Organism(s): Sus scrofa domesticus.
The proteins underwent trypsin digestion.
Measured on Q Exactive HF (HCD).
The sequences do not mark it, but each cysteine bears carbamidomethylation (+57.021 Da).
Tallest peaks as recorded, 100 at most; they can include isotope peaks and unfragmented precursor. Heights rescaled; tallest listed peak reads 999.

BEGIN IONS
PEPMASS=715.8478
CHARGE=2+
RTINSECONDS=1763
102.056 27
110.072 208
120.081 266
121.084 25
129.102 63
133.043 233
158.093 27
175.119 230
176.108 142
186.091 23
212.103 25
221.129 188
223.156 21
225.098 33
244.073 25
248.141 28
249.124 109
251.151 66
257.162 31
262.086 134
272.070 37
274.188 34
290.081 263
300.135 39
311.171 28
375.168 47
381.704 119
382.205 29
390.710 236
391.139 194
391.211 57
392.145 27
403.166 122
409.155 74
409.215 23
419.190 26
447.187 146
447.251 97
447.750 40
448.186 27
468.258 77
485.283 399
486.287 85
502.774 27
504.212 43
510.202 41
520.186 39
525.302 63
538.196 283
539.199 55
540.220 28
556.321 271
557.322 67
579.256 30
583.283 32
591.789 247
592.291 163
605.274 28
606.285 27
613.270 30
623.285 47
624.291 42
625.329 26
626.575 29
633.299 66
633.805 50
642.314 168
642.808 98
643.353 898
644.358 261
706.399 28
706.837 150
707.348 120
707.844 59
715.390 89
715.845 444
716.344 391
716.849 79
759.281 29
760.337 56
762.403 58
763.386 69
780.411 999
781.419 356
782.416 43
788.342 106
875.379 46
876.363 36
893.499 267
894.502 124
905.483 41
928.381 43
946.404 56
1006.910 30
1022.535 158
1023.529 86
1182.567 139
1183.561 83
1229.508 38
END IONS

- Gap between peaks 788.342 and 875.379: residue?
  Delta = 87.037; match: serine (S) (residue mass 87.032).

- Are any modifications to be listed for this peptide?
  No.

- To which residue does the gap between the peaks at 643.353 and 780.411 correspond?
  Subtraction gives 137.058, which matches the residue mass of histidine (H) (137.059).

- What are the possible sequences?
  FTCEIHSAPNVR
Assignment confidence: 99%

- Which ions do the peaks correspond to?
  y1 = 175.119; y2 = 274.188; y4 = 485.283; y5 = 556.321; y6 = 643.353; y7 = 780.411; y7^2+ = 390.710; y8 = 893.499; y8^2+ = 447.251; y9 = 1022.535; y10 = 1182.567; y10^2+ = 591.789; y11^2+ = 642.314; b2 = 249.124; b3 = 409.155; b4 = 538.196; b6 = 788.342; b7 = 875.379; b8 = 946.404; b10^2+ = 579.256; y1-NH3 = 158.093; y2-NH3 = 257.162; y4-NH3 = 468.258; y7-H2O = 762.403; y7-NH3 = 763.386; y7-H2O^2+ = 381.704; b4-H2O = 520.186; a2 = 221.129; a4 = 510.202; p-H2O^2+ = 706.837; p^2+ = 715.845; internal PN = 212.103; internal IH-CO = 223.156; internal HS = 225.098; internal TC-H2O = 244.073; internal IH = 251.151; internal TC = 262.086; internal CE-H2O = 272.070; internal CE = 290.081; internal PNV = 311.171; internal CEI = 403.166; internal TCEI = 504.212; internal CEIH = 540.220; imm. E = 102.056; imm. H = 110.072; imm. F = 120.081; imm. C(cam) = 133.043; imm. F isotope = 121.084; y7-H2O^2+ isotope = 382.205; y7^2+ isotope = 391.211; y8^2+ isotope = 447.750; y4 isotope = 486.287; b4 isotope = 539.199; y5 isotope = 557.322; y10^2+ isotope = 592.291; y6 isotope = 644.358; p^2+ isotope = 716.344; p^2+ 2nd isotope = 716.849; y7 isotope = 781.419; y7 2nd isotope = 782.416; y8 isotope = 894.502; y10 isotope = 1183.561

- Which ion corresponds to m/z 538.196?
  It is b4 at m/z 538.196: the first 4 residues (FTCE), charge 1+.

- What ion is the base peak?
  The annotation at m/z 780.411 is y7, which stands for the last 7 residues (HSAPNVR), charge 1+.

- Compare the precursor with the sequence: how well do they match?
  The computed m/z is 715.8459; the error is therefore +2.7 ppm.

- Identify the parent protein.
  Titin (A0A8D0P1X1), residues 4460 to 4471; number of other genes with the same peptide: 17.